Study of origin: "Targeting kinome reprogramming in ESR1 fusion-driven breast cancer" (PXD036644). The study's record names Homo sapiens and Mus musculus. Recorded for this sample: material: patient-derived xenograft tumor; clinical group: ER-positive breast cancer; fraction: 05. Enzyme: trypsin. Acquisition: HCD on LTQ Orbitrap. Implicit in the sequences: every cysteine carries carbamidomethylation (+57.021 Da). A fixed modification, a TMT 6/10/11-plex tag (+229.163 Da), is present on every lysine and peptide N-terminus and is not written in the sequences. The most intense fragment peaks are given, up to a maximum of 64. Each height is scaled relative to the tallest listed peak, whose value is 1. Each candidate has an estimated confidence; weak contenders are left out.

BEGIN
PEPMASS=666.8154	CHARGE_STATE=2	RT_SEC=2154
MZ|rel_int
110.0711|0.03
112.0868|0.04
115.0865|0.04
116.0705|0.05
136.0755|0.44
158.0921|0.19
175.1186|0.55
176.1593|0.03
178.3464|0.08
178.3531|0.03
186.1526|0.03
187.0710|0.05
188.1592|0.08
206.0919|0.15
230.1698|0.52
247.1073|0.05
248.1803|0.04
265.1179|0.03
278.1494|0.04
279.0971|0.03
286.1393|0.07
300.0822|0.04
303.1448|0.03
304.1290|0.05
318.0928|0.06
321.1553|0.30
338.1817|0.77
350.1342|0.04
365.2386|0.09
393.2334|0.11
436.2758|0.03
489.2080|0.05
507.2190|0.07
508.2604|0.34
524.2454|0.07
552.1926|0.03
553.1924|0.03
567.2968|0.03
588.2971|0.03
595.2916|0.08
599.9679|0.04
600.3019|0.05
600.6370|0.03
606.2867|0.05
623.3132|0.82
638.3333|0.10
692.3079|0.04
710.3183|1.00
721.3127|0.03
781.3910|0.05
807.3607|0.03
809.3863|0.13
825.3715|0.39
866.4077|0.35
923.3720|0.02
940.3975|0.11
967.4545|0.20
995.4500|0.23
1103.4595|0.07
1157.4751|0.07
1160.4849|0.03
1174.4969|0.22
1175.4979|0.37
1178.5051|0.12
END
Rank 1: YDSDVGEYR
P(correct): 99%
Close rivals: none close
Modified residues: only the fixed ones
Calculated mass: 1331.6196 Da
Bond coverage: 8 of 8
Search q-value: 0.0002
Labelled peaks: y1 175.1186; y2 338.1817; y4 524.2454; y5 623.3132; y7 825.3715; y8 940.3975; b1 393.2334; b2 508.2604; b3 595.2916; b4 710.3183; b5 809.3863; b6 866.4077; b7 995.4500; y1-NH3 158.0921; y2-NH3 321.1553; y4-NH3 507.2190; y5-NH3 606.2867; y6-NH3 721.3127; y7-H2O 807.3607; y8-NH3 923.3720; b4-H2O 692.3079; a1 365.2386; a3 567.2968; a5 781.3910; a7 967.4545; GE internal 187.0710; VGE internal 286.1393; DSD-H2O internal 300.0822; DSD internal 318.0928; GEY internal 350.1342; immonium R-NH3 112.0868; immonium Y 136.0755; intact tag 230.1698